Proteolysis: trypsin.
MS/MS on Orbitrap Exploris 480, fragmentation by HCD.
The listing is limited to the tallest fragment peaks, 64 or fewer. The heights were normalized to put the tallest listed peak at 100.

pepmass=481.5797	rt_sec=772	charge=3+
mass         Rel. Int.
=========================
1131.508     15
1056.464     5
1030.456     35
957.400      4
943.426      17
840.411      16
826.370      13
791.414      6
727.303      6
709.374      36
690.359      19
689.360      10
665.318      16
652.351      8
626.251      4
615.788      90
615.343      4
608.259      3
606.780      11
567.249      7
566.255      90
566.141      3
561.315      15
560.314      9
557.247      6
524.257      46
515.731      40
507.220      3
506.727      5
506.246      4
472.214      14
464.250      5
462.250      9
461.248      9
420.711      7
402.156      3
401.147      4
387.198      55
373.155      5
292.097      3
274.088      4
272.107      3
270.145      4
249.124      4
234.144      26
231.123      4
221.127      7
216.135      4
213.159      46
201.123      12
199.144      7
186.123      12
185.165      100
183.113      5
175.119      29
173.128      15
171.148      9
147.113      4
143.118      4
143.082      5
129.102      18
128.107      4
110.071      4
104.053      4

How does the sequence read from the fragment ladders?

Precursor m/z 481.5797 at 3+ works out to 1441.717 Da neutral mass.

We read the y series from the C-terminus, starting from water plus a proton (19.018):
y1 175.119: +156.101 = R
y3 387.198: +212.079 = possibly D + P (order not shown)
y4 524.257: +137.059 = H
y5 652.351: +128.094 = K
y6 709.374: +57.023 = G
y7 840.411: +131.037 = M
y8 943.426: +103.015 = C
y9 1030.456: +87.030 = S
y10 1131.508: +101.052 = T
MH+ - last y ion: 311.22 = a stretch of undetermined residues

What the steps support is [gap 311.22]TSCMGKH[gap 212.079]R; they leave the rest open.

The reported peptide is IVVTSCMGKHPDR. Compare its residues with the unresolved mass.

IVV weighs 311.221, for the gap of 311.22.
PD weighs 212.080, for the gap of 212.079.
The whole peptide comes to 1441.717 Da, against 1441.717 measured.

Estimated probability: 0.99
Fragment annotation:
immonium M: 104.053
immonium H: 110.071
int. VV-CO: 171.148
int. VT-CO: 173.128
y1: 175.119
int. VT-H2O: 183.113
a2: 185.165
int. GK: 186.123
int. VV: 199.144
int. VT: 201.123
b2: 213.159
int. TSC: 292.097
y3: 387.198
y7++: 420.711
y8++: 472.214
y4-H2O: 506.246
y9-H2O++: 506.727
y9-NH3++: 507.220
y9++: 515.731
y4: 524.257
y10-H2O++: 557.247
y10++: 566.255
y11-H2O++: 606.780
y11++: 615.788
y5: 652.351
y12++: 665.318
y6: 709.374
y7: 840.411
y8: 943.426
y9: 1030.456
y10: 1131.508